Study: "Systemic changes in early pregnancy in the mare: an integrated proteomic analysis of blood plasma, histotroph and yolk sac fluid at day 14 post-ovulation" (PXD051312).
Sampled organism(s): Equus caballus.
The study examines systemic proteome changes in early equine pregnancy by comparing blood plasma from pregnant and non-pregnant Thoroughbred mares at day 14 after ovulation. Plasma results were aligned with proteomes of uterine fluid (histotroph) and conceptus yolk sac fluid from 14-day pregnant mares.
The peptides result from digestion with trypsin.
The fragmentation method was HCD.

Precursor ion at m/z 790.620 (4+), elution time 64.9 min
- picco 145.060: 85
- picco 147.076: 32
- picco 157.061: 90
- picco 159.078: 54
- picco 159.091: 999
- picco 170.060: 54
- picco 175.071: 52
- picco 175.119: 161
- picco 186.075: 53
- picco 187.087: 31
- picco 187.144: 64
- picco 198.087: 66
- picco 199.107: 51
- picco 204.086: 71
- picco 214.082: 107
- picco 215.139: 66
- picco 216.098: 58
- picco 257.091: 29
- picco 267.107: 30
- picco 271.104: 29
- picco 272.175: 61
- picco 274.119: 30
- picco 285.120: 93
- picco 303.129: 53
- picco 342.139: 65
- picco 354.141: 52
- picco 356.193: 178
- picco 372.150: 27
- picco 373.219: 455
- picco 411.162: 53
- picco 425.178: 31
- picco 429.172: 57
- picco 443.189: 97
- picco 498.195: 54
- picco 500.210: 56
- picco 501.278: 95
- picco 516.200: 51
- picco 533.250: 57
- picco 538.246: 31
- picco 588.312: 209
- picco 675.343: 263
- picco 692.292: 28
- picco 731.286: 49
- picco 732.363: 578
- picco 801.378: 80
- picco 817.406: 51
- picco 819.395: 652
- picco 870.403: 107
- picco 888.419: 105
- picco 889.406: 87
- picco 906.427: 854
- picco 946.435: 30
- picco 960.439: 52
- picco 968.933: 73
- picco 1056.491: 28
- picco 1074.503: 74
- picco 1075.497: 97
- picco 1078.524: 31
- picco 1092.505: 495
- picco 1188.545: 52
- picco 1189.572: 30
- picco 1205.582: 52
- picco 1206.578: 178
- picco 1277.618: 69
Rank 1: AGSSGTGSSSKWIAGSSGTGSGSIWSSGSSQPTR [probable, 90%]
Backbone bonds with an ion: 14 of 33
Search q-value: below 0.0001
Observed mass: 3158.451 Da
Order taken from the database: A1-S3, G5-I13, G15-S23, P32-T33
Peak labels: 145.06 = GS internal, 147.08 = SS-CO internal, 157.06 = SS-H2O internal, 159.08 = GT internal, 159.09 = Imm-W, 175.07 = SS internal, 175.12 = y(1), 198.09 = b(3)-H2O, 199.11 = PT internal, 216.10 = b(3), 274.12 = WS internal, 285.12 = b(4)-H2O, 303.13 = b(4), 342.14 = b(5)-H2O, 356.19 = y(3)-NH3, 373.22 = y(3), 443.19 = b(6)-H2O, 500.21 = b(7)-H2O, 501.28 = y(4), 538.25 = b(12)-H2O(2+), 588.31 = y(5), 675.34 = y(6), 732.36 = y(7), 801.38 = y(8)-H2O, 819.40 = y(8), 888.42 = y(9)-H2O, 889.41 = b(11)-H2O, 906.43 = y(9), 968.93 = b(23)-H2O(2+), 1074.50 = y(10)-H2O, 1075.50 = y(10)-H2O 13C, 1092.51 = y(10), 1205.58 = y(11), 1206.58 = b(13), 1277.62 = b(14)